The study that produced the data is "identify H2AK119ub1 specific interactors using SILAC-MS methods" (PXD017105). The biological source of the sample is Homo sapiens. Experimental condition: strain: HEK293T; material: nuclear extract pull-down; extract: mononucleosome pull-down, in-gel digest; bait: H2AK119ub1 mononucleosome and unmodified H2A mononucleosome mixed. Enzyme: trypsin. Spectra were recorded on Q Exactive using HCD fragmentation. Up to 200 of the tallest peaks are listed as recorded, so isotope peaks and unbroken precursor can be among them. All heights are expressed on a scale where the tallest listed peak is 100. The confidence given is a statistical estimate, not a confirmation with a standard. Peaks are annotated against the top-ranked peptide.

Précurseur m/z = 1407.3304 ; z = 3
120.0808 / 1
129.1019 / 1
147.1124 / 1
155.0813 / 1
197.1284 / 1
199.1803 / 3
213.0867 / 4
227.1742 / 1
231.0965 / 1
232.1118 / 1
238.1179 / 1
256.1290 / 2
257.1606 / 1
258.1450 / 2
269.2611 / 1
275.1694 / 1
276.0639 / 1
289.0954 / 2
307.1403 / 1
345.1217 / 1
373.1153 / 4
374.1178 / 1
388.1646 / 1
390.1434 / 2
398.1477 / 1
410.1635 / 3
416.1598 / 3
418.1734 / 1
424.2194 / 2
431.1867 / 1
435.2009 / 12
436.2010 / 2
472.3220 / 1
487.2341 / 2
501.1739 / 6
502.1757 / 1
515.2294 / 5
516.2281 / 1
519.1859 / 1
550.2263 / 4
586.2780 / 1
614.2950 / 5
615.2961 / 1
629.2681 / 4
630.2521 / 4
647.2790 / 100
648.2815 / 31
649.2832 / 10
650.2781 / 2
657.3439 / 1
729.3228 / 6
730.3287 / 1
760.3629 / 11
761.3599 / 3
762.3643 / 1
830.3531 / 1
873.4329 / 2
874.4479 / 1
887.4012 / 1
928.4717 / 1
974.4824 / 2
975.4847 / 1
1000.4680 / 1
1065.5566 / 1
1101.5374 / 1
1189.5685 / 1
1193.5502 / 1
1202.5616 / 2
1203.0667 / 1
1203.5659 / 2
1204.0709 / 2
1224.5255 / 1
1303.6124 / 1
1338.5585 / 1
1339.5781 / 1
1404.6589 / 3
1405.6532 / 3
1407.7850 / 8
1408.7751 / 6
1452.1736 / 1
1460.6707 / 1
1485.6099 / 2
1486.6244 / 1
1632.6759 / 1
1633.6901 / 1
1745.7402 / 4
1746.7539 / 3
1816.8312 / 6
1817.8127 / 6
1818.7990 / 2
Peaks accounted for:
y(1): 147.11
y(2): 275.17
y(3): 435.20
y(4): 550.23
y(5): 647.28
y(6): 760.36
y(7): 873.43
y(8): 974.48
y(10): 1189.57
y(11): 1303.61
y(12): 1404.66
y(22)++: 1202.56
b(2): 227.17
b(10): 1224.53
b(11): 1338.56
b(12): 1485.61
b(13): 1632.68
b(15): 1816.83
y(1)-H2O: 129.10
y(2)-H2O: 257.16
y(2)-NH3: 258.15
y(3)-NH3: 418.17
y(5)-H2O: 629.27
y(5)-NH3: 630.25
y(10)-H2O++: 586.28
y(16)-NH3++: 887.40
y(22)-H2O++: 1193.55
a(2): 199.18
internal PG: 155.08
internal PD: 213.09
internal TE: 231.10
internal PGT-H2O: 238.12
internal PGT: 256.13
internal DC(cam): 276.06
internal C(cam)Q: 289.10
internal PDC(cam): 373.12
internal TNSQ: 431.19
internal PDC(cam)Q: 501.17
internal EENE: 502.18
internal PGTC(cam)VV: 614.30
Imm-F: 120.08
internal PDC(cam) isotope: 374.12
y(3) isotope: 436.20
internal PGTC(cam)VV isotope: 615.30
y(5) isotope: 648.28
y(5) 2nd isotope: 649.28
y(6) isotope: 761.36
y(6) 2nd isotope: 762.36
y(8) isotope: 975.48
y(22)++ isotope: 1203.07
y(22)++ 2nd isotope: 1203.57
y(22)++ 3rd isotope: 1204.07
y(12) isotope: 1405.65
b(12) isotope: 1486.62
b(13) isotope: 1633.69
ID: LITEENEEEHNFFLAPGTC(cam)VVDTGITNSQTLIPDC(cam)QK - 90%
Bond coverage: 17 of 36 | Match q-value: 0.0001 | Taxon: Homo sapiens | Neutral mass: 4218.969 Da | Residues whose order the peaks leave open: T3-H10, L14-A15, P16-I25, S28-Q29